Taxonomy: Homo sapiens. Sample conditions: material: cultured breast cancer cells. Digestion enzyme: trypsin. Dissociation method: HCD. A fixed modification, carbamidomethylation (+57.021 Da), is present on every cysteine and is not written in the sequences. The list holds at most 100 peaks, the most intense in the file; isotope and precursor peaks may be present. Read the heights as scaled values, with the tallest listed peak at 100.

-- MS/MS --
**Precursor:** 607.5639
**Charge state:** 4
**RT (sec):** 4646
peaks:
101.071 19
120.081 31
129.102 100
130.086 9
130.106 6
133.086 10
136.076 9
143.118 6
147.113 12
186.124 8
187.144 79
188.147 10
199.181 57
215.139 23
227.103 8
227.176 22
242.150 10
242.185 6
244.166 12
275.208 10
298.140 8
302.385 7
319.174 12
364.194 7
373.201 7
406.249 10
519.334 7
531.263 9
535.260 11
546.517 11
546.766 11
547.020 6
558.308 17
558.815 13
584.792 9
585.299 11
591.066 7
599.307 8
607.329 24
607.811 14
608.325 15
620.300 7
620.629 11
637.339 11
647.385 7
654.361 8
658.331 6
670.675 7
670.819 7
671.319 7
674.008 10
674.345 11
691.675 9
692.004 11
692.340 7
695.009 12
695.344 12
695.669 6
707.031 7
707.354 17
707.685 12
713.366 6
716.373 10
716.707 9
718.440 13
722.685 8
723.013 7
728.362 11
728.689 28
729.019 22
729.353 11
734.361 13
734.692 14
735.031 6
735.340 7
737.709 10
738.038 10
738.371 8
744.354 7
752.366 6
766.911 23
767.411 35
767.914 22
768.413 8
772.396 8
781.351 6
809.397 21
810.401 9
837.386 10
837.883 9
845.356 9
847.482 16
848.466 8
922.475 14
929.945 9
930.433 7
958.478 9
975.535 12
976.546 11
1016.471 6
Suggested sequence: LLQTIGKGEFGDVM[Oxidation]LGDYRGNK
Estimated probability: 99%
Alternatives: none close
PTMs: oxidation on M14
Calculated mass: 2426.2264 Da
Bonds covered: 14 of 21
From protein: Tyrosine-protein kinase CSK (CSK, P41240)
Species: Homo sapiens
Order taken from the database: T4-I5, G6-K7, G11-D12, Y18-N21
Marked peaks:
  101.07 imm Q
  120.08 imm F
  129.10 y1-H2O
  130.09 y1-NH3
  130.11 y1-H2O+i
  136.08 imm Y
  147.11 y1
  199.18 a2
  227.18 b2
  319.17 y5^2
  406.25 b8^2
  535.26 y9^2
  584.79 y10^2
  585.30 y10^2+i
  620.30 y17^3
  620.63 y17^3+i
  637.34 y5
  670.82 y12^2
  671.32 y12^2+i
  691.68 y19^3
  692.00 y19^3+i
  692.34 y19^3+2i
  734.36 y20^3
  734.69 y20^3+i
  735.03 y20^3+2i
  735.34 y6-NH3
  744.35 y13^2
  752.37 y6
  809.40 y7
  810.40 y7+i
  837.39 y15^2
  837.88 y15^2+i
  922.48 y8
  929.95 y17^2